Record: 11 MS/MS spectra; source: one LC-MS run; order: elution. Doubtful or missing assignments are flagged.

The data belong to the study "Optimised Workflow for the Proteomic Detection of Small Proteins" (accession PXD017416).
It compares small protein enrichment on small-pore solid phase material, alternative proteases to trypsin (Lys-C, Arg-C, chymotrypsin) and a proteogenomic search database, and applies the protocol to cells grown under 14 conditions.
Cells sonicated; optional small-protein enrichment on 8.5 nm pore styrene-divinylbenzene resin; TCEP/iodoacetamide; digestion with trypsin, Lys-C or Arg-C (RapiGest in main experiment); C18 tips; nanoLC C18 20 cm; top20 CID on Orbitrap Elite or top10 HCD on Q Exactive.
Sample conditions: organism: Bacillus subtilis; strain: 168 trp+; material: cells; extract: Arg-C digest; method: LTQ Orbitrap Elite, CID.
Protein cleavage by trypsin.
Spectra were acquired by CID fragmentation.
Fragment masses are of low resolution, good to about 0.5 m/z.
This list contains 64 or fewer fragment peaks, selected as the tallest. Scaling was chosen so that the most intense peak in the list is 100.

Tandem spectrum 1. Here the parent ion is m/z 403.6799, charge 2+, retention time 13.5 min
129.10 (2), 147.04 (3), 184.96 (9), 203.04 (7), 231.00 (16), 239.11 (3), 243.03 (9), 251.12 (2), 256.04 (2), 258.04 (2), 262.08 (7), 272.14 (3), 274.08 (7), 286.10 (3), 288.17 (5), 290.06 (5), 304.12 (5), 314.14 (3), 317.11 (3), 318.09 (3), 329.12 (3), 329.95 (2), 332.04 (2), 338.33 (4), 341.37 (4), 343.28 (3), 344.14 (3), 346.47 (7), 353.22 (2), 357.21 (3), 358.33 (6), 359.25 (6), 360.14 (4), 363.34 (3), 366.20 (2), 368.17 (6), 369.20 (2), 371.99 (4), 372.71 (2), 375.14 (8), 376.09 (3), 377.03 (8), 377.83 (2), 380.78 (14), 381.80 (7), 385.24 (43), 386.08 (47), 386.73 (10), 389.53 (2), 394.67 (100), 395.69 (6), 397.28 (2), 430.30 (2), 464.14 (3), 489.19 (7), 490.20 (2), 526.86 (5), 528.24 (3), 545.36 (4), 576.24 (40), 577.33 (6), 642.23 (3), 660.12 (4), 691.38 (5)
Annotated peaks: 147.04 y1 | 262.08 y2 | 375.14 y3 | 489.19 y4 | 576.24 y5 | 231.00 b2 | 660.12 b6 | 357.21 y3-H2O | 642.23 b6-H2O | 203.04 a2 | 290.06 a3 | 394.67 parent-H2O²⁺ | 490.20 y4 isotope | 577.33 y5 isotope
Best candidate: DDSNLDK
Est. probability: 99%

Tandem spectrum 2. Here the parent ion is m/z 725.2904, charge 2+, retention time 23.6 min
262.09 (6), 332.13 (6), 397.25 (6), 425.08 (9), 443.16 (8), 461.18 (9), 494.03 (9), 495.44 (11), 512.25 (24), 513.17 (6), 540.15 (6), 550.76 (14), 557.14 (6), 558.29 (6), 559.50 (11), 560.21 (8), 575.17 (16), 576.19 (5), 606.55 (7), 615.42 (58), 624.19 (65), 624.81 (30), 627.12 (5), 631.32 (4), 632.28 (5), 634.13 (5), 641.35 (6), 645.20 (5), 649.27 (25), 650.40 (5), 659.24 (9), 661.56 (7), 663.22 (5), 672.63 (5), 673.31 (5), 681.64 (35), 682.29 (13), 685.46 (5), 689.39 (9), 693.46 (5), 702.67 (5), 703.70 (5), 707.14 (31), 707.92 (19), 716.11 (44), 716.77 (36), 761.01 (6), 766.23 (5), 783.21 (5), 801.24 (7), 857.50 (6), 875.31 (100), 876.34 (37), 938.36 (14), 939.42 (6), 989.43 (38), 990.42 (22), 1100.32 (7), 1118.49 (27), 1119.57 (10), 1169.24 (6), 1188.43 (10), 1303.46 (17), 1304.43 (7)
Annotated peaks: 262.09 y2 | 425.08 y3 | 512.25 y4 | 649.27 y5 | 875.31 y7 | 989.43 y8 | 495.44 y8²⁺ | 1118.49 y9 | 624.19 y10²⁺ | 681.64 y11²⁺ | 332.13 b3 | 461.18 b4 | 575.17 b5 | 801.24 b7 | 938.36 b8 | 1188.43 b10 | 1303.46 b11 | 631.32 y5-H2O | 632.28 y5-NH3 | 857.50 y7-H2O | 550.76 y9-H2O²⁺ | 615.42 y10-H2O²⁺ | 443.16 b4-H2O | 557.14 b5-H2O | 783.21 b7-H2O | 716.11 parent-H2O²⁺ | 513.17 y4 isotope | 576.19 b5 isotope | 650.40 y5 isotope | 876.34 y7 isotope | 939.42 b8 isotope | 990.42 y8 isotope | 1119.57 y9 isotope | 1304.43 b11 isotope
Best candidate: SN(deam)EENPEHSYDK
Est. probability: 98%

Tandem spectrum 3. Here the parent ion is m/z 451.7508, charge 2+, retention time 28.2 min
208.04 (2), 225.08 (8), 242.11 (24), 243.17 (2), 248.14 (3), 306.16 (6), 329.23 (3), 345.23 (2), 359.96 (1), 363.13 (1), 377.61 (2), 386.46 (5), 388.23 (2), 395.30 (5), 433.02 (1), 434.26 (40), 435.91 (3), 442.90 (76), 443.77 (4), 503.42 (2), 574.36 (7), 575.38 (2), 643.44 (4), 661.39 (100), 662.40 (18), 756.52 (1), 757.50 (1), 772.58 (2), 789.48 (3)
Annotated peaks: 388.23 y3 | 503.42 y4 | 574.36 y5 | 661.39 y6 | 789.48 y7 | 395.30 y7²⁺ | 242.11 b2 | 329.23 b3 | 756.52 b7 | 225.08 b2-NH3 | 442.90 parent-H2O²⁺ | 575.38 y5 isotope | 662.40 y6 isotope
Best candidate: LQSADQIK
Est. probability: 99%

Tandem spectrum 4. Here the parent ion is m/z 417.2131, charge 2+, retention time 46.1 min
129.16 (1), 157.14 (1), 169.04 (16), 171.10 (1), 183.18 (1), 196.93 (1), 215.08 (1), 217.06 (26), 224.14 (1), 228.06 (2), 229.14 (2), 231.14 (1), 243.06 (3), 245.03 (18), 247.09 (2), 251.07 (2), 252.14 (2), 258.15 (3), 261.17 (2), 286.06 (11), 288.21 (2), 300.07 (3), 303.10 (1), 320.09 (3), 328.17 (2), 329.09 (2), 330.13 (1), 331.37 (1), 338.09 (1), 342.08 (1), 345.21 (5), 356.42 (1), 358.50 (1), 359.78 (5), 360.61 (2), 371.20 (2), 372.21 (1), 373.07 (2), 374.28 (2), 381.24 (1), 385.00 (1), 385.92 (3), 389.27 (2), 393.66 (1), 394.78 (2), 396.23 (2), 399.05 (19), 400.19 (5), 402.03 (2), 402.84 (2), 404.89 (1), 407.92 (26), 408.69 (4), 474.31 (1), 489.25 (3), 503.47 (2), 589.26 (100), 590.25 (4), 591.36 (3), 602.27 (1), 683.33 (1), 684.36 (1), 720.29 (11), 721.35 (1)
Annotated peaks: 345.21 y3 | 589.26 y5 | 720.29 y6 | 245.03 b2 | 489.25 b4 | 286.06 y5-H2O²⁺ | 217.06 a2 | 407.92 parent-H2O²⁺ | 590.25 y5 isotope | 721.35 y6 isotope
Best candidate: IMDEIGR
Est. probability: 98%

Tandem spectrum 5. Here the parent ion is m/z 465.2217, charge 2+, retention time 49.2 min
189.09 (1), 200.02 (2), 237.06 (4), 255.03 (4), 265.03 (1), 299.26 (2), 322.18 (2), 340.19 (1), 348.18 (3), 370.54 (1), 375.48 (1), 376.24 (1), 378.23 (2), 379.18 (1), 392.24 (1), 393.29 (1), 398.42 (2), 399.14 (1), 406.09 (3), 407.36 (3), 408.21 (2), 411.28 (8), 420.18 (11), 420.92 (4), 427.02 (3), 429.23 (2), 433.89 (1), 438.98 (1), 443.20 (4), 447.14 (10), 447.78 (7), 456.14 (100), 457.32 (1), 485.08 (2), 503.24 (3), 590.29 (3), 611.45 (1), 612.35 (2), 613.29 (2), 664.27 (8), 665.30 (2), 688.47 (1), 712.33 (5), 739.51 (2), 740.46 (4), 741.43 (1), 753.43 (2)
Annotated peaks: 503.24 y4 | 200.02 b2 | 590.29 b5 | 753.43 b6 | 712.33 y6-H2O | 456.14 parent-H2O²⁺
Best candidate: AQVQYYGT
Est. probability: 70%
Other contenders: other, 30%

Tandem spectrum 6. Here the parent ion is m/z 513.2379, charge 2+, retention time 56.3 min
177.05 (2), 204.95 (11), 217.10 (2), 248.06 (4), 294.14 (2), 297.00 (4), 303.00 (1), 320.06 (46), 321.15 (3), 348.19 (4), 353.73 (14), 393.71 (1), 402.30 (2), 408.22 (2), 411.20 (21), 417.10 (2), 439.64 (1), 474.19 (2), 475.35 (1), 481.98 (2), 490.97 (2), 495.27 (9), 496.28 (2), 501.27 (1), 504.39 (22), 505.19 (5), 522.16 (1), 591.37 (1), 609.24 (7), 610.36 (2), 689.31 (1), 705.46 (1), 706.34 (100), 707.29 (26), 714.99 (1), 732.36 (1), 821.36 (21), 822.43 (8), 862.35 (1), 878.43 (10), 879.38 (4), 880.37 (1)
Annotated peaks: 294.14 y2 | 408.22 y3 | 609.24 y5 | 706.34 y6 | 353.73 y6²⁺ | 821.36 y7 | 411.20 y7²⁺ | 878.43 y8 | 204.95 b2 | 320.06 b3 | 417.10 b4 | 879.38 b8 | 402.30 y7-H2O²⁺ | 177.05 a2 | 504.39 parent-H2O²⁺ | 610.36 y5 isotope | 707.29 y6 isotope | 822.43 y7 isotope | 880.37 b8 isotope
Best candidate: FGDPSNNFK
Est. probability: 99%

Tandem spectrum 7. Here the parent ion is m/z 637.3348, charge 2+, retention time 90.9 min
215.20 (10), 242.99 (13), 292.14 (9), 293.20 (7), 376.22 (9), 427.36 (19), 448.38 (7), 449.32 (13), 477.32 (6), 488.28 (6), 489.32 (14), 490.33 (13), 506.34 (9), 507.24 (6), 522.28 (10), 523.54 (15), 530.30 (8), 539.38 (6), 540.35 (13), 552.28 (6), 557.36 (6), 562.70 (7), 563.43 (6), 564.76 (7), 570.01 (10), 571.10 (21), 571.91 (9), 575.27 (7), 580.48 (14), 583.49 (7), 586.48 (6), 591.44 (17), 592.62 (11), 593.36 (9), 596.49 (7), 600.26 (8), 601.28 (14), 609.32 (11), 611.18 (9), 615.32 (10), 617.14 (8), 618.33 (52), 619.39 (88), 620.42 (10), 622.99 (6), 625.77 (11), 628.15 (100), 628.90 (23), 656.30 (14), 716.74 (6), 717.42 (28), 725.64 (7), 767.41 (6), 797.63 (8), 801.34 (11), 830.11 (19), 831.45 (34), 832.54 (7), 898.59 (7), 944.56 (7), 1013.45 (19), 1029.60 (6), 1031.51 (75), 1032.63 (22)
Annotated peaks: 376.22 y3 | 489.32 y4 | 618.33 y5 | 717.42 y6 | 831.45 y7 | 944.56 y8 | 1031.51 y9 | 557.36 b5 | 656.30 b6 | 898.59 b8 | 1013.45 b9 | 600.26 y5-H2O | 601.28 y5-NH3 | 539.38 b5-H2O | 540.35 b5-NH3 | 767.41 b7-H2O | 215.20 a2 | 628.15 parent-H2O²⁺ | 832.54 y7 isotope | 1032.63 y9 isotope
Best candidate: LESLNVELN(deam)NK
Est. probability: 80%
Other contenders: LESLNVELNN(deam)K, 20%

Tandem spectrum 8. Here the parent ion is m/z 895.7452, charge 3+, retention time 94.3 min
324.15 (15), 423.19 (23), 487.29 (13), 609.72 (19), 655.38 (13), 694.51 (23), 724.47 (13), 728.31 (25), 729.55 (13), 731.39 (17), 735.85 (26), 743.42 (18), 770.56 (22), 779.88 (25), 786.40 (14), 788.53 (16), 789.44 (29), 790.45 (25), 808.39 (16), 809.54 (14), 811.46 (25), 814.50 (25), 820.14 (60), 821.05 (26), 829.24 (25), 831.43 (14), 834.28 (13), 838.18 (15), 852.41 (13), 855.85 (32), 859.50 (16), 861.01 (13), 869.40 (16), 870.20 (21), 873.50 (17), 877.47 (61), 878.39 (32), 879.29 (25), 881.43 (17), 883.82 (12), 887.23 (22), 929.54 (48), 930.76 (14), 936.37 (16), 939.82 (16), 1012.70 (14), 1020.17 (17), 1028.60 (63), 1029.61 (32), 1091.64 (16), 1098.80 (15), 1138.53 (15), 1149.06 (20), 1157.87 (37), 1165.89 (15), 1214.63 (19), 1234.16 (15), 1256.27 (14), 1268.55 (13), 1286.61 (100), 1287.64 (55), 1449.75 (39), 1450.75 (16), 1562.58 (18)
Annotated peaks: 743.42 y6 | 814.50 y7 | 929.54 y8 | 1028.60 y9 | 1214.63 y11 | 735.85 b14²⁺ | 829.24 b16²⁺ | 936.37 b18²⁺ | 1157.87 b22²⁺ | 820.14 b16-H2O²⁺ | 1020.17 b20-H2O²⁺ | 770.56 b15-H2O²⁺ or b7-NH3 | 1029.61 y9 isotope
Best candidate: ANQQTDEHPGSAYASVVDADQEPVR selected as M+1
Est. probability: 80%
Other contenders: AN(deam)QQTDEHPGSAYASVVDADQEPVR, 5%; other, 15%

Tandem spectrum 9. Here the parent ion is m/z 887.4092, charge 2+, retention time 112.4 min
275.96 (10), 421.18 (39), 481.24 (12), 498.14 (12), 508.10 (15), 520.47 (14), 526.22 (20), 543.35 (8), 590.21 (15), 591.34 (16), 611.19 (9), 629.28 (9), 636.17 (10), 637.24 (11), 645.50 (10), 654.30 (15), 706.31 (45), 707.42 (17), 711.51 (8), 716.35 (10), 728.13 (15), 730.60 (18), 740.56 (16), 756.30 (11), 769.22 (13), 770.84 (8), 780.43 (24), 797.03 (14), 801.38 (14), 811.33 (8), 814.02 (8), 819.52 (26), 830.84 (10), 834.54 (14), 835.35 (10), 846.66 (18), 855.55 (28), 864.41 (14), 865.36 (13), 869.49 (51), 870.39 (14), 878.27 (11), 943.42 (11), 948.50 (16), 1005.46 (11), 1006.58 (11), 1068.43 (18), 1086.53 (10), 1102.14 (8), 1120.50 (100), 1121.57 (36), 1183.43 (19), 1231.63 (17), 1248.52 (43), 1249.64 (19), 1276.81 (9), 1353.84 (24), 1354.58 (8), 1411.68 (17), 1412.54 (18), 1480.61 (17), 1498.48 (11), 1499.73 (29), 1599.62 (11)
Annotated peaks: 421.18 y3 | 591.34 y5 | 706.31 y6 | 819.52 y7 | 948.50 y8 | 1005.46 y9 | 1120.50 y10 | 1248.52 y11 | 1411.68 y12 | 814.02 y14²⁺ | 275.96 b2 | 526.22 b4 | 654.30 b5 | 769.22 b6 | 1068.43 b9 | 1183.43 b10 | 1599.62 b14 | 508.10 b4-H2O | 636.17 b5-H2O | 637.24 b5-NH3 | 498.14 a4 | 878.27 parent-H2O²⁺ | 707.42 y6 isotope | 1121.57 y10 isotope | 1249.64 y11 isotope | 1412.54 y12 isotope
Best candidate: M(ox)QSYQN(deam)GEIDAVFVR
Est. probability: 99%

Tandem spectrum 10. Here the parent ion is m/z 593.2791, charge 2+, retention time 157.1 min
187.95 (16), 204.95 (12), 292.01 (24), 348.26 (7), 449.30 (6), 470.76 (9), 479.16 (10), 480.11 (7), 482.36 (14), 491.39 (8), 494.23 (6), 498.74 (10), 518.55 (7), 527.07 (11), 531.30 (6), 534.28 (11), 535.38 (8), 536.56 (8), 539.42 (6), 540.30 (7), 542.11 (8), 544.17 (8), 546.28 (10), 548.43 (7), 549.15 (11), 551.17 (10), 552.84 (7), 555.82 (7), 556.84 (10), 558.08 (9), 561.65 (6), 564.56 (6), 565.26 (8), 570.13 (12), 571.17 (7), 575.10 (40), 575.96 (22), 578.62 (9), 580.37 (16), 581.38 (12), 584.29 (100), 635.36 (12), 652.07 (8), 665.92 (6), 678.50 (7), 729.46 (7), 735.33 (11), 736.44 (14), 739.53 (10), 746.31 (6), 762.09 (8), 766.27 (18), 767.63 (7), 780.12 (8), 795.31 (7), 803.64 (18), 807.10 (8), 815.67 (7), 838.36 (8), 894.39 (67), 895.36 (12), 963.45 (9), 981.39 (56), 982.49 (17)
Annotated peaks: 204.95 y1 | 292.01 y2 | 551.17 y4 | 838.36 y6 | 348.26 b3 | 534.28 b4 | 635.36 b5 | 766.27 b6 | 894.39 b7 | 981.39 b8 | 963.45 b8-H2O | 584.29 parent-H2O²⁺ | 895.36 b7 isotope | 982.49 b8 isotope
Best candidate: IPHWTMQSW
Est. probability: 99%

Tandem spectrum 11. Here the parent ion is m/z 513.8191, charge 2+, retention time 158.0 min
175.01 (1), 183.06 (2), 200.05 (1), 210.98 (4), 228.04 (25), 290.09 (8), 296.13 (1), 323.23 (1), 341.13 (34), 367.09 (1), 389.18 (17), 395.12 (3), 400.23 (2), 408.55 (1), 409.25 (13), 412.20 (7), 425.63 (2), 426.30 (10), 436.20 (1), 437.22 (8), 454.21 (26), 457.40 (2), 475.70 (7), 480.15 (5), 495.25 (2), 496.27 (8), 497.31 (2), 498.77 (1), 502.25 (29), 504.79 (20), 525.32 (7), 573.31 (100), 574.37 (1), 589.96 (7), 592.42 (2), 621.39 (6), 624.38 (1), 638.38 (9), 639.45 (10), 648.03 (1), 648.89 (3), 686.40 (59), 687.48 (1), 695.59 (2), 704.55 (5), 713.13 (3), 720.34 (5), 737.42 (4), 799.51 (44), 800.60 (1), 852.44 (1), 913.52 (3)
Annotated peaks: 290.09 y2 | 389.18 y3 | 502.25 y4 | 573.31 y5 | 686.40 y6 | 799.51 y7 | 400.23 y7²⁺ | 913.52 y8 | 228.04 b2 | 341.13 b3 | 454.21 b4 | 525.32 b5 | 638.38 b6 | 737.42 b7 | 852.44 b8 | 210.98 b2-NH3 | 437.22 b4-NH3 | 621.39 b6-NH3 | 720.34 b7-NH3 | 426.30 a4 | 504.79 parent-H2O²⁺ | 574.37 y5 isotope | 687.48 y6 isotope | 800.60 y7 isotope
Best candidate: LNLIALVDR
Est. probability: 99%